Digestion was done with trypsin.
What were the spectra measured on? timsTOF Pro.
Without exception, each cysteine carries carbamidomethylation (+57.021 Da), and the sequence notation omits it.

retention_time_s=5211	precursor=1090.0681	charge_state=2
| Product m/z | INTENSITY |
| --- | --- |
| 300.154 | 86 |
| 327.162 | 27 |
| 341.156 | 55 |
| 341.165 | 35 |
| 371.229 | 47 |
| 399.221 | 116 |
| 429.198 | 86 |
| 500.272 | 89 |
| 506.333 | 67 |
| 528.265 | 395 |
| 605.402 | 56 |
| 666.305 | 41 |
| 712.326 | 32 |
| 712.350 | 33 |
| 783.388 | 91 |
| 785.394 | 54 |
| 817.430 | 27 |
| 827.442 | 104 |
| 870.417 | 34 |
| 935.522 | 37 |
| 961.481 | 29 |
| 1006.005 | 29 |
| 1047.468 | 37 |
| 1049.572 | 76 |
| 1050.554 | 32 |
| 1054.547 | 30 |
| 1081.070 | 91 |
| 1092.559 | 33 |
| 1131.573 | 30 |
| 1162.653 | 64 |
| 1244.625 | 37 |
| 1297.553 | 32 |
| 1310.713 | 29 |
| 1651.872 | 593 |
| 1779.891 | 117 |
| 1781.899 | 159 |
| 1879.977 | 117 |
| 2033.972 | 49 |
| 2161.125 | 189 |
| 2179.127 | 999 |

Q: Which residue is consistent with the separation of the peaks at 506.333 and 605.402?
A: A residue mass of 99.068, that of valine (V), matches the observed gap of 99.069.

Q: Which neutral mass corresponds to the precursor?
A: In daltons, 2178.122, from (m/z − 1.00728) × 2.

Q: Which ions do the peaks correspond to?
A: y4 506.33; y5 605.40; y8 935.52; y9 1049.57; y10 1162.65; y15 1651.87; y17 1879.98; y19^2 1054.55; b3 300.15; b4 399.22; b5 528.27; b7 712.35; b8 783.39; b9 870.42; b12 1244.63; a4 371.23; a5 500.27; prec-18^2 1081.07; prec 2179.13

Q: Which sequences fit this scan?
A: AVEVEPSASFLNTNDVFVLK (prob. 99%)

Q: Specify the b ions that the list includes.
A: b3, b4, b5, b7, b8, b9 and b12.

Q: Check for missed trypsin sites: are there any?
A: No missed cleavages.

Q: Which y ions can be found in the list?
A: y4, y5, y8, y9, y10, y15, y17 and y19.